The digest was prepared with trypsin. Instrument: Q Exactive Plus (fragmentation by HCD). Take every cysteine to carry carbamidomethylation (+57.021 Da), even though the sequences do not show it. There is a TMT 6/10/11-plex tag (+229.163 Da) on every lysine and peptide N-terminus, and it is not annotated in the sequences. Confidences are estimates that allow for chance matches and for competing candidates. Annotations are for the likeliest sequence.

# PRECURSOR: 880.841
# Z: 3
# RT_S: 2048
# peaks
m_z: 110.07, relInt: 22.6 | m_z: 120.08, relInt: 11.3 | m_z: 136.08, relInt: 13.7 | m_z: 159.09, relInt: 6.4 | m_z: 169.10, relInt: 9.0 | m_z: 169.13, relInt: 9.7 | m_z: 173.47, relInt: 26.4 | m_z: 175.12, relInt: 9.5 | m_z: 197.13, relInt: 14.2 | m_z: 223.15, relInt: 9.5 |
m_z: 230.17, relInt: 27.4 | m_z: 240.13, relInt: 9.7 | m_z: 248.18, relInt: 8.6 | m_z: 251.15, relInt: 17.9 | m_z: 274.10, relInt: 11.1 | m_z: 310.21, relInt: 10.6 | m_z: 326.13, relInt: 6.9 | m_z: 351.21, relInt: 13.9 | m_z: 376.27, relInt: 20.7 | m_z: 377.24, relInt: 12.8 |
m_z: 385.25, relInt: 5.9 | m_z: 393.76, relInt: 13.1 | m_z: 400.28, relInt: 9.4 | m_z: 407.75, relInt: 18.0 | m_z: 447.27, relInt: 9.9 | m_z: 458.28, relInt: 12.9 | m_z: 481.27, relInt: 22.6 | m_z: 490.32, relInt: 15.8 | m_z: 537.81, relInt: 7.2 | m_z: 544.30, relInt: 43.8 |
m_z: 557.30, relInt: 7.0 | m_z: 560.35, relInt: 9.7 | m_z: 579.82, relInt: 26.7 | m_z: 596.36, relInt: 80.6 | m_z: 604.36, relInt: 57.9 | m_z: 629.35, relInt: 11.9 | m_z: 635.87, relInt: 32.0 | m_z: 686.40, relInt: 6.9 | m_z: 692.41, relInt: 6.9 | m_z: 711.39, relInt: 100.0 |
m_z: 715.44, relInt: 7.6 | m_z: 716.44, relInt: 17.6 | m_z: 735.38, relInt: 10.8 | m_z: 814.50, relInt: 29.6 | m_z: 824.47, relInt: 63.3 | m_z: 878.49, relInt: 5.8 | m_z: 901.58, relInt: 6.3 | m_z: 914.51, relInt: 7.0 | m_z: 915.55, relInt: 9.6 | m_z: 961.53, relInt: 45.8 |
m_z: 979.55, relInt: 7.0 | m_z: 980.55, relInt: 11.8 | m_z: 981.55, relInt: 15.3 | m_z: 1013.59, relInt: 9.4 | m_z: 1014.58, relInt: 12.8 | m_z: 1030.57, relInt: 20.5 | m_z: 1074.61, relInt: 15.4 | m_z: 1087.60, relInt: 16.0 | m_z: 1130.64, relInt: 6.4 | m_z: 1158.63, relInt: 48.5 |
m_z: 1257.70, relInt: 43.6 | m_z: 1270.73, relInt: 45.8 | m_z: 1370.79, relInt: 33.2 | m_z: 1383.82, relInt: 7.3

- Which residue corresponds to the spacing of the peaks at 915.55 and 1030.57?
  The two peaks differ by 115.02; this matches aspartate (D), residue mass 115.03.

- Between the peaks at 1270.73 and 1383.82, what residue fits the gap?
  A gap of 113.09 fits leucine or isoleucine (L/I), residue mass 113.08.

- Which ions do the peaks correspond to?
  y1 376.27
y3 596.36
y4 711.39
y5 824.47
y6 961.53
y6^2 481.27
y7 1074.61
y7^2 537.81
y9 1270.73
y9^2 635.87
y10 1383.82
y10^2 692.41
b1 377.24
b2 490.32
b3 604.36
b5 814.50
b6 915.55
b7 1030.57
b8 1087.60
b9 1158.63
b10 1257.70
b11 1370.79
a9 1130.64
PV-28 internal 169.13
PV internal 197.13
LH-28 internal 223.15
LH internal 251.15
TDG internal 274.10
VLP internal 310.21
PVLH internal 447.27
PVLHL internal 560.35
immonium H 110.07
immonium F 120.08
immonium Y 136.08
tag ion 230.17

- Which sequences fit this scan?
  FLNPITDGAVLPVLHLN[Deamidated]GYK 0.99

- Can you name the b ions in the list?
  b1, b2, b3, b5, b6, b7, b8, b9, b10 and b11.

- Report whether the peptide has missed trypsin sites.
  No missed cleavages.